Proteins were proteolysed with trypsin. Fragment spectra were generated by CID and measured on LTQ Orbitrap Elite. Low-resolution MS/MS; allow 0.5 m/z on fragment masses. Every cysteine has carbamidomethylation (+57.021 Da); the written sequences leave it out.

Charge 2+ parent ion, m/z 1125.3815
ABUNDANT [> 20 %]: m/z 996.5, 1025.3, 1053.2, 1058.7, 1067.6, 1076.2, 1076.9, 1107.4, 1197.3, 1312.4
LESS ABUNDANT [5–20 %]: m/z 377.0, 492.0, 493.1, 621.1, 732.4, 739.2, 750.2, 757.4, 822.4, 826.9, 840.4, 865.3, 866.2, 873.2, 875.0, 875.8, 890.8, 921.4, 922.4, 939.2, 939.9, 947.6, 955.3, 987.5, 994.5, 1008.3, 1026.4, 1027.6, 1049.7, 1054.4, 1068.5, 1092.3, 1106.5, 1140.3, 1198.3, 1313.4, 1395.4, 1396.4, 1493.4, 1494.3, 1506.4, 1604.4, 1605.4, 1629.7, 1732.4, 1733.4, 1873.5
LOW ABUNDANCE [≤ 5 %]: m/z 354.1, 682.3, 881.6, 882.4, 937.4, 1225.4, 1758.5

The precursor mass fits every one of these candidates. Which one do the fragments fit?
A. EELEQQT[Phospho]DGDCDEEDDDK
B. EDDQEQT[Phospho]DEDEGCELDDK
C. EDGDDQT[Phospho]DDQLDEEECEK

A - EELEQQT[Phospho]DGDCDEEDDDK. The b and y ion matches total 19 for A, 3 for B and 1 for C.

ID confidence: very high
Explained peaks:
354.1	b3-H2O
377.0	y3
492.0	y4
621.1	y5
739.2	b6-H2O
750.2	y6
757.4	b6
840.4	b7-H3PO4
865.3	y7
866.2	y7 isotope
875.8	y14 2+
890.8	y15-H3PO4 2+
921.4	b7-NH3
939.9	y15 2+
947.6	y16-H3PO4 2+
955.3	b8-H3PO4
996.5	y16 2+
1008.3	y8-NH3
1025.3	y8
1026.4	y8 isotope
1053.2	b8
1054.4	b8 isotope
1076.2	parent-H3PO4 2+
1092.3	b9-H2O
1140.3	y9
1197.3	y10
1198.3	y10 isotope
1225.4	b10
1312.4	y11
1313.4	y11 isotope
1395.4	y12-H3PO4
1396.4	y12-H3PO4 isotope
1493.4	y12
1494.3	y12 isotope
1604.4	y13-NH3
1605.4	y13-NH3 isotope
1629.7	b13
1732.4	y14-NH3
1733.4	y14-NH3 isotope
1758.5	b14
1873.5	b15